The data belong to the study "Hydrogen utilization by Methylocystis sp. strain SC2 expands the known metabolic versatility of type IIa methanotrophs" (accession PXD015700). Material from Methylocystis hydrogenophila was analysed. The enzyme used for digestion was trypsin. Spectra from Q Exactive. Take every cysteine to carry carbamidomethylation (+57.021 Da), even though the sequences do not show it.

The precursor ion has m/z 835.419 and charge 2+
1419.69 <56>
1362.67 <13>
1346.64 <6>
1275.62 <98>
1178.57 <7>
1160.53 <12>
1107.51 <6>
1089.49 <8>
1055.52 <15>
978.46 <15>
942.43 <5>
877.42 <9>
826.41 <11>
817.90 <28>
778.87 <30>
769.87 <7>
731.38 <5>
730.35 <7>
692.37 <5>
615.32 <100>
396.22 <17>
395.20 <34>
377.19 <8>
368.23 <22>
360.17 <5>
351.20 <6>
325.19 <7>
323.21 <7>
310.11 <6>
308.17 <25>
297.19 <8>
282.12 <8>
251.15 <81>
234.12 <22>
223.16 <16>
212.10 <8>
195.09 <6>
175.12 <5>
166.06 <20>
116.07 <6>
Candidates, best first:
1) LHGSPSLTFDPTQNR (99%)
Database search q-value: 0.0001
Order taken from the database: S6-L7, P11-N14
Assigned peaks: 175.12 y1; 615.32 y5; 730.35 y6; 877.42 y7; 978.46 y8; 1178.57 y10; 1362.67 y12; 1419.69 y13; 778.87 y14^2; 251.15 b2; 308.17 b3; 395.20 b4; 692.37 b7; 1055.52 b10; 769.87 y14-H2O^2; 377.19 b4-H2O; 223.16 a2; 826.41 precursor-H2O^2; 195.09 HG internal; 282.12 HGS internal